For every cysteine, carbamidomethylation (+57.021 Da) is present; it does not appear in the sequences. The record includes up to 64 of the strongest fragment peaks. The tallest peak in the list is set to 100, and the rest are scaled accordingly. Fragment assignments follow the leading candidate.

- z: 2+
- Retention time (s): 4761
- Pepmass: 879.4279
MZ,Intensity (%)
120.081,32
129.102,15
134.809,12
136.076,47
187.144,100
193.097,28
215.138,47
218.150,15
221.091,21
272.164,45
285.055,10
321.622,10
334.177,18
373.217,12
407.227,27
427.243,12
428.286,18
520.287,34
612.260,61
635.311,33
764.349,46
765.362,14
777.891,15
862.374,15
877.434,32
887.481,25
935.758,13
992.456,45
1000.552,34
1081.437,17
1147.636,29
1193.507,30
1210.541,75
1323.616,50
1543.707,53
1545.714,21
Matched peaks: 373.22: y3; 520.29: y4; 635.31: y5; 764.35: y6; 877.43: y7; 992.46: y8; 1210.54: y9; 1323.62: y10; 1543.71: y12; 215.14: b2; 272.16: b3; 1193.51: y9-NH3; 187.14: a2; 193.10: GY-CO internal; 221.09: GY internal; 334.18: LGY internal; 120.08: immonium F; 136.08: immonium Y
Best candidate: TLGYLW[+31.9898]DIEDFTPR [0.90]
Mass error: +5.9 ppm
Matched intensity: 67%
Cleavages seen: 10 of 13
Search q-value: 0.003
Protein's organism: Aspergillus oryzae
Stretches of unproven order: T1-L2, T12-R14

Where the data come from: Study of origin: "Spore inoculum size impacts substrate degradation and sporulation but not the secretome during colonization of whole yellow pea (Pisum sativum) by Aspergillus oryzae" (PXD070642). Species listed for the study: Lathyrus oleraceus and Aspergillus oryzae RIB40. The sample: material: aqueous extract of colonized pea; time: 7 days; medium: whole yellow pea (solid-state fermentation). The digest was prepared with trypsin. Data were collected on Orbitrap Exploris 480.